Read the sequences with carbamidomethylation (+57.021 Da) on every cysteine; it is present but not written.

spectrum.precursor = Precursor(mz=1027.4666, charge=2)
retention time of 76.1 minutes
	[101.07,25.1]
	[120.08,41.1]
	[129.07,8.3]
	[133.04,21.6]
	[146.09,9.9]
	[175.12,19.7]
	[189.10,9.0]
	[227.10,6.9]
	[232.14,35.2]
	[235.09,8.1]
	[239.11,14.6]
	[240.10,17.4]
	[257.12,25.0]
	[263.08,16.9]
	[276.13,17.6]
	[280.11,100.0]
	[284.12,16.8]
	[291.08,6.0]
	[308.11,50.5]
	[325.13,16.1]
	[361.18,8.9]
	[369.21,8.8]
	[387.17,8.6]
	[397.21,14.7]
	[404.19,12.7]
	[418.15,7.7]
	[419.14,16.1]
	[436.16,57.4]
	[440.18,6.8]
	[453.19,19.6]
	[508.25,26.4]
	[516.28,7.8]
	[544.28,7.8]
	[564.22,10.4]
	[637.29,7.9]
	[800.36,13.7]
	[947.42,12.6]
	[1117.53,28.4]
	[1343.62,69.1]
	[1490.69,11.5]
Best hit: CFQQFPEGLFYEFEGR
Confidence: 0.99
Mods: only the fixed ones
Chemical formula: C96H128N22O27S
Theoretical neutral mass: 2052.9040 Da
Precursor mass error: +7.1 ppm
Intensity explained: 82%
Protein: LIM and senescent cell antigen-like-containing domain protein 1 (LIMS1, P48059)
Taxon: Homo sapiens
Precursor neutral mass: 2052.919 Da
Order not fixed by the main ion series: C1-F2, P6-E7, G8-L9
Matched peaks:
* 101.07 = imm. Q
* 120.08 = imm. F
* 133.04 = a1
* 175.12 = y1
* 227.10 = internal-PE
* 232.14 = y2
* 257.12 = internal-QQ
* 276.13 = internal-FQ
* 280.11 = a2
* 284.12 = internal-PEG
* 308.11 = b2
* 361.18 = y3
* 397.21 = internal-PEGL
* 404.19 = internal-FQQ
* 418.15 = b3-H2O
* 419.14 = b3-NH3
* 436.16 = b3
* 440.18 = internal-FYE
* 508.25 = y4
* 544.28 = internal-PEGLF
* 564.22 = b4
* 637.29 = y5
* 800.36 = y6
* 947.42 = y7
* 1117.53 = y9
* 1343.62 = y11
* 1490.69 = y12

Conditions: The analysed material came from Homo sapiens. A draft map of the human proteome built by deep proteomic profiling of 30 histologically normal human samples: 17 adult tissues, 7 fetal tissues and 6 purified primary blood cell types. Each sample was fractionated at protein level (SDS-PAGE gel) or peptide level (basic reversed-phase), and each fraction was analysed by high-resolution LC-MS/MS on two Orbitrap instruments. Sample details: clinical group: histologically normal; time: adult; material: platelets; extract: basic reversed-phase peptide fractionation; method: basic reversed-phase fractionation, LTQ Orbitrap Velos; fraction: 20. Fragmentation used: HCD.